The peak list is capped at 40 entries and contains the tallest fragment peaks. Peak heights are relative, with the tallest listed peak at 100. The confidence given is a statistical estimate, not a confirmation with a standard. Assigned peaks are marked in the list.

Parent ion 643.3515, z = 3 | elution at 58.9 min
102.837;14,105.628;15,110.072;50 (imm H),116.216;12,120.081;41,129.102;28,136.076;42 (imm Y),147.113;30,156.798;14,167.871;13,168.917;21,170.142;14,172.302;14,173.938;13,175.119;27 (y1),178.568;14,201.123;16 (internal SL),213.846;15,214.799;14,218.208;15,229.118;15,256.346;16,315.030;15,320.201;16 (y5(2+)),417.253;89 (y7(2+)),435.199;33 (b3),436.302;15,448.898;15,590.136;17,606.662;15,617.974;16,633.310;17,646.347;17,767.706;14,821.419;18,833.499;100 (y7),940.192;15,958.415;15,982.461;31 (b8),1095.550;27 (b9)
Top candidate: RYDPSYSLIPPHLTLR - very likely, 90%
Modifications: none | Chemical formula: C89H138N24O24 | Error: +0.6 ppm | Share of listed intensity explained: 46% | Bond coverage: 5 of 15 | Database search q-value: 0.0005 | Protein match: Putative phosphoesterase YjcG (yjcG, O31629) | Location: 23-38 | Neutral mass: 1927.033 Da

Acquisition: Source species: Bacillus subtilis subsp. subtilis str. 168. Conditions of this sample: strain: 168; material: cell debris (insoluble fraction); treatment: in-cell crosslinking with DSSO; fraction: SCX 14. Digestion of the proteins employed trypsin. What were the spectra measured on? Q Exactive HF.